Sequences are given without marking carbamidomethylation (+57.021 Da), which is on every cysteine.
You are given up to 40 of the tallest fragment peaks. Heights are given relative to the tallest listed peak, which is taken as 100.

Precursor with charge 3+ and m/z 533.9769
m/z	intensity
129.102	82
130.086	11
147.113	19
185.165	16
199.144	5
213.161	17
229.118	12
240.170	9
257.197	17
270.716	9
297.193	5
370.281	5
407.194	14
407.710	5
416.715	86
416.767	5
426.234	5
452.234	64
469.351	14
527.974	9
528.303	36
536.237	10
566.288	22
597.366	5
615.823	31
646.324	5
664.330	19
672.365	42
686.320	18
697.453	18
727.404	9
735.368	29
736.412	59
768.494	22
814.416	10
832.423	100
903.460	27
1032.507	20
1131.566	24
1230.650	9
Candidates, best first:
* KKIVVEAPAKEMEK - almost certain
Elemental formula: C71H126N18O21S; Calculated mass: 1598.9066 Da; Mass error: +1.4 ppm; Backbone bonds with an ion: 12 of 13; Source protein: Origin recognition complex subunit 6 (ORC6, Q9Y5N6); Precursor neutral mass: 1598.909 Da; Stretches of unproven order: M12-E13
Identified fragments:
  129.10 b2++
  130.09 y1-NH3
  147.11 y1
  185.17 int IV-CO
  199.14 int VV
  213.16 int IV
  229.12 int VE
  240.17 b2-NH3
  257.20 b2
  297.19 int PAK
  370.28 b3
  407.19 y3
  407.71 y7-H2O++
  416.72 y7++
  426.23 int PAKE
  452.23 y8++
  469.35 b4
  527.97 precursor-H2O+++
  528.30 precursor-NH3+++
  536.24 y4
  566.29 y10++
  597.37 b11++
  615.82 y11++
  646.32 y5-H2O
  664.33 y5
  672.37 y12++
  686.32 int PAKEME
  697.45 b6
  727.40 b13++
  735.37 y6
  736.41 y13++
  768.49 b7
  814.42 y7-H2O
  832.42 y7
  903.46 y8
  1032.51 y9
  1131.57 y10
  1230.65 y11

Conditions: The sample derives from Homo sapiens. Proteins were subjected to digestion with trypsin. The fragments were produced by HCD.